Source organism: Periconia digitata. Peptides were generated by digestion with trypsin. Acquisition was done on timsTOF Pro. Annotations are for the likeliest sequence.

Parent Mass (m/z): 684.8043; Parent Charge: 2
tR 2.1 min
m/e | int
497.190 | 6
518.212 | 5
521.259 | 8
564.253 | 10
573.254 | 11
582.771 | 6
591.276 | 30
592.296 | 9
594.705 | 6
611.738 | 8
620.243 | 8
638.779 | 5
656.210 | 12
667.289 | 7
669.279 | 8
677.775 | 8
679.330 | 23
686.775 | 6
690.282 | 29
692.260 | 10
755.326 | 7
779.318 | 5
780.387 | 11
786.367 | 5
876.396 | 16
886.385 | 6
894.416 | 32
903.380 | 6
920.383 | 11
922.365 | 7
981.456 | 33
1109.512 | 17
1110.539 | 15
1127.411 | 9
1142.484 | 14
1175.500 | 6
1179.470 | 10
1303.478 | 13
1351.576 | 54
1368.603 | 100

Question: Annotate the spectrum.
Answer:
y5 521.259
y6 592.296
y7 679.330
b7 690.282
y8 780.387
y9-H2O 876.396
y9 894.416
y10 981.456
y11 1109.512
p 1368.603

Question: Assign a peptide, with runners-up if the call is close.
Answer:
#1 GMAQSNTSAASTSR, almost certain

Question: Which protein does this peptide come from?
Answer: Actin-related protein 2/3 complex subunit 5 (PDIGIT_LOCUS6851, A0A9W4XUX1), residues 121 to 134.

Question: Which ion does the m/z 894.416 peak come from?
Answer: The identity of the m/z 894.416 peak is y9: the last 9 residues (NTSAASTSR), charge 1+.

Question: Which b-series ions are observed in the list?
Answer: b7.

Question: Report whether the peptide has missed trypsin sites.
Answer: No, none.